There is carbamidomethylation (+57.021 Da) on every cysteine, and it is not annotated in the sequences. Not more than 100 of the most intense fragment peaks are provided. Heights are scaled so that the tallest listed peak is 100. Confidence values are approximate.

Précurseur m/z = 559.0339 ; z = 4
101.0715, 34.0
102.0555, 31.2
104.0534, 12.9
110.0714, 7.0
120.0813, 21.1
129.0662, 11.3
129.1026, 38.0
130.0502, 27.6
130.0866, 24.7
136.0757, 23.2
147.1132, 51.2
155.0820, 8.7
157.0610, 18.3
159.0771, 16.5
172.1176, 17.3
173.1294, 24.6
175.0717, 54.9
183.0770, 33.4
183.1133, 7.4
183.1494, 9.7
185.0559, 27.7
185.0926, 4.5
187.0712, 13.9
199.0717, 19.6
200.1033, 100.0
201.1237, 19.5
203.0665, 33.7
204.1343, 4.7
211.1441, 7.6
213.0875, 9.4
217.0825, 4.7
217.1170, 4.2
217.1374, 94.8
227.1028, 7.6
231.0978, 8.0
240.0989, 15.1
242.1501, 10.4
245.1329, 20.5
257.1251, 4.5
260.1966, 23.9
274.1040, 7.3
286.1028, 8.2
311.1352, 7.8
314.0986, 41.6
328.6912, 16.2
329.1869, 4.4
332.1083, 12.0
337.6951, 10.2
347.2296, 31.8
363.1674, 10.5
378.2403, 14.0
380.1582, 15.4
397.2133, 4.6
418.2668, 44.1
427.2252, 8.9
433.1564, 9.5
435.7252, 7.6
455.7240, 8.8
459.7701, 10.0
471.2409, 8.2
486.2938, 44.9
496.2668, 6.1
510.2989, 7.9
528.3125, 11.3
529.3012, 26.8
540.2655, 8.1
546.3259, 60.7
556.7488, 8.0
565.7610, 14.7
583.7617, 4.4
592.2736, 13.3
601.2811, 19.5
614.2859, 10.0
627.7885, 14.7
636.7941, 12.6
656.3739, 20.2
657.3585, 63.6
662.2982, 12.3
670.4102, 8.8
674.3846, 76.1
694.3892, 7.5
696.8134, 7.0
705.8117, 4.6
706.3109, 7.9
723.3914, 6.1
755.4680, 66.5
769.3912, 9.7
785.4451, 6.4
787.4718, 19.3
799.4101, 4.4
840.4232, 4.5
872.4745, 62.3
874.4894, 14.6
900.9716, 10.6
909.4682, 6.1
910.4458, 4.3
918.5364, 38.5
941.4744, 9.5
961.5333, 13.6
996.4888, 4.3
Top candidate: DSETGENIRQAASSLQQASLK (confident)
Chemical formula: C90H153N29O37 | Precursor mass error: +3.7 ppm | Matched intensity: 60% | Cleavages seen: 16 of 20 | From protein: Stress-70 protein, mitochondrial (HSPA9, P38646) | Location: 626-646
Assignments: 200.1033 (internal-QA); 674.3846 (y6); 657.3585 (y6-17); 872.4745 (y16^2); 546.3259 (y5); 175.0717 (a2); 147.1132 (y1); 418.2668 (y4); 314.0986 (b3-18); 129.1026 (y1-18); 101.0715 (immonium Q); 203.0665 (b2); 347.2296 (y3); 102.0555 (immonium E); 185.0559 (b2-18); 529.3012 (y5-17); 130.0866 (y1-17); 260.1966 (y2); 656.3739 (y6-18); 199.0717 (internal-SE-18); 201.1237 (y4-17^2); 601.2811 (b11^2); 787.4718 (y7); 159.0771 (internal-TG); 328.6912 (y6-18^2); 627.7885 (b12-18^2); 565.7610 (b10^2); 874.4894 (y8); 187.0712 (internal-GE); 961.5333 (y9); 592.2736 (b11-18^2); 636.7941 (b12^2); 332.1083 (b3); 528.3125 (y5-18); 900.9716 (y17^2); 242.1501 (internal-LQ); 337.6951 (y6^2); 433.1564 (b4); 213.0875 (internal-ET-18); 231.0978 (internal-ET); 556.7488 (b10-18^2); 694.3892 (y13^2); 217.0825 (internal-SE); 257.1251 (internal-QQ); 329.1869 (y6-17^2)

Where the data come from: This sample is of Homo sapiens origin. Sample details: method: Q Exactive, LC-MS/MS. Protease used: trypsin. For these spectra the fragmentation method was HCD.